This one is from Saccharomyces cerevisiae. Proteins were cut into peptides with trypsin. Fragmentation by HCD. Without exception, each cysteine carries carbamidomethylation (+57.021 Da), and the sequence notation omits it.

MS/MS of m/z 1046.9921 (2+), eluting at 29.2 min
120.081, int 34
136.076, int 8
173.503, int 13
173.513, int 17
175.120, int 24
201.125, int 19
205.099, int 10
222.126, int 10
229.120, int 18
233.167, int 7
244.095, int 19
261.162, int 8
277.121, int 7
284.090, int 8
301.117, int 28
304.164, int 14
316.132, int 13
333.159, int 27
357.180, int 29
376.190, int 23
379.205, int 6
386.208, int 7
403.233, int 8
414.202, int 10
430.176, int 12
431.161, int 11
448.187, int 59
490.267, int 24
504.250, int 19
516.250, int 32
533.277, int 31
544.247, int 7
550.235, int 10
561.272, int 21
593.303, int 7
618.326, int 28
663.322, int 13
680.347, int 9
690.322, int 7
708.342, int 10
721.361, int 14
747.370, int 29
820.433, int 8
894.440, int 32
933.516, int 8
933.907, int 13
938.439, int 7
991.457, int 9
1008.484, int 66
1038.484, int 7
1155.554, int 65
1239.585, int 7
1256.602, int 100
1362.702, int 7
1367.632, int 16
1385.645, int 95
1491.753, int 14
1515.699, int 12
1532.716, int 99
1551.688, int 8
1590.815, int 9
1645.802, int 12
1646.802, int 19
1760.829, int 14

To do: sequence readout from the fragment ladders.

For precursor m/z 1046.9921 and charge 2+: neutral mass 2091.970 Da.

The y ladder begins at 19.018 (water plus a proton) and is read from the C-terminus:
y1 175.120: +156.102 = R
y2 304.164: +129.044 = E
y3 403.233: +99.069 = V
y4 490.267: +87.034 = S
y5 618.326: +128.059 = Q
y6 747.370: +129.044 = E
y7 894.440: +147.070 = F
y8 1008.484: +114.044 = N
y9 1155.554: +147.070 = F
y10 1256.602: +101.048 = T
y11 1385.645: +129.043 = E
y12 1532.716: +147.071 = F
y13 1645.802: +113.086 = L/I
y14 1760.829: +115.027 = D
From the final y ion to the full peptide (MH+): 332.15 = a stretch of undetermined residues

b ladder, starting at 1.007 for a proton, read from the N-terminus:
b2 205.099: +204.092 = maybe F + G; order not shown
b3 333.159: +128.060 = Q
b4 448.187: +115.028 = D
b5 561.272: +113.085 = L/I
b6 708.342: +147.070 = F
b8 938.439: +230.097 = maybe E + T, or M + V; order not shown

The steps fix <204.092>QDLFETFNFEQSVER, where a mass stands for residues that they leave open. L is written for L/I.

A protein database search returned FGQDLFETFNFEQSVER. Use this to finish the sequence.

204.092 Da is FG, whose residues add up to 204.090.
Peptide mass: 2091.954 Da (calculated).

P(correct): 0.99
Peak identities: 120.08 = imm. F, 175.12 = y1, 201.13 = int(DL-CO), 205.10 = b2, 229.12 = int(DL), 233.17 = int(LF-CO), 244.10 = int(QD), 261.16 = int(LF), 277.12 = int(FE), 301.12 = int(GQD), 304.16 = y2, 316.13 = b3-NH3, 333.16 = b3, 357.18 = int(QDL), 376.19 = int(DLF), 386.21 = y3-NH3, 403.23 = y3, 414.20 = int(GQDL), 430.18 = b4-H2O, 431.16 = b4-NH3, 448.19 = b4, 490.27 = y4, 504.25 = int(QDLF), 533.28 = a5, 544.25 = b5-NH3, 561.27 = b5, 618.33 = y5, 680.35 = a6, 708.34 = b6, 747.37 = y6, 894.44 = y7, 938.44 = b8, 991.46 = y8-NH3, 1008.48 = y8, 1038.48 = precursor-NH3++, 1155.55 = y9, 1239.59 = y10-NH3, 1256.60 = y10, 1367.63 = y11-H2O, 1385.65 = y11, 1515.70 = y12-NH3, 1532.72 = y12, 1645.80 = y13, 1646.80 = y13 13C, 1760.83 = y14